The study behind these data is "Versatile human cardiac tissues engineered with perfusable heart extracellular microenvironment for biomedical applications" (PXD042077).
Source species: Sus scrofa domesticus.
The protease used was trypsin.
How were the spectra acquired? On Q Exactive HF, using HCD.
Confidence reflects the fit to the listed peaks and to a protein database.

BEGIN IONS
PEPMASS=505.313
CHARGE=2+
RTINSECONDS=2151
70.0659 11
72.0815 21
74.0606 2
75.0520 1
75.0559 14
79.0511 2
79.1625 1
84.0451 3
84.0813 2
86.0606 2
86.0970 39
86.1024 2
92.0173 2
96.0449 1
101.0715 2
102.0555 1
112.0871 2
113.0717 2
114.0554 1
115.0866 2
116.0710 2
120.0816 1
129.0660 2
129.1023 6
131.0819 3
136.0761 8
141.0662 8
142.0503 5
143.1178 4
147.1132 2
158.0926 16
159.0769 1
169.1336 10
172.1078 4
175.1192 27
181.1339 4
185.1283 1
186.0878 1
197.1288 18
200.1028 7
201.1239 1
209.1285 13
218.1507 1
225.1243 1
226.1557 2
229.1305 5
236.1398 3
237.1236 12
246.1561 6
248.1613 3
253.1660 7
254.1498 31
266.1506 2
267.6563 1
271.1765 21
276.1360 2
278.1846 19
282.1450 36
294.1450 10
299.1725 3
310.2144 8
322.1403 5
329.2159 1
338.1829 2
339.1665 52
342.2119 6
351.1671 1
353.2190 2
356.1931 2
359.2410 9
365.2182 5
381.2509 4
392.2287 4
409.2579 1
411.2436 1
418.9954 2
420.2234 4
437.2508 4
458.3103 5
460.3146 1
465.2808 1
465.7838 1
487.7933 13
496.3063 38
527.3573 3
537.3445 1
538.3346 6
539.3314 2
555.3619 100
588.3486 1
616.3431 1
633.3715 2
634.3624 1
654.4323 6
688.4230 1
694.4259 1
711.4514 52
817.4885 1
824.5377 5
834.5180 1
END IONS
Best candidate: (cam)-QLGVPVIAR (confidence 75%)
Measured neutral mass: 1008.611 Da
Fragment assignments: 555.3619 y5 | 711.4514 y7 | 339.1665 b3-NH3 | 86.0970 imm. L/I | 496.3063 precursor-H2O++ | 282.1450 b2-NH3 | 254.1498 internal-GVP | 175.1192 y1 | 271.1765 a2 | 72.0815 imm. V | 278.1846 y5++ | 197.1288 internal-VP | 158.0926 a1 | 70.0659 imm. P | 169.1336 internal-VP-CO | 359.2410 y3 | 310.2144 internal-PVI | 654.4323 y6 | 538.3346 y5-NH3 | 246.1561 y2 | 342.2119 y3-NH3 | 458.3103 y4 | 824.5377 y8 | 229.1305 y2-NH3 | 437.2508 b4-H2O | 381.2509 internal-PVIA | 299.1725 b2 | 84.0451 imm. Q-NH3 | 338.1829 b3-H2O | 101.0715 imm. Q | 633.3715 b6-H2O | 112.0871 imm. R-NH3 | 353.2190 internal-GVPV | 356.1931 b3 | 185.1283 internal-IA | 694.4259 y7-NH3 | 634.3624 b6-NH3 | 817.4885 b8-H2O | 186.0878 b1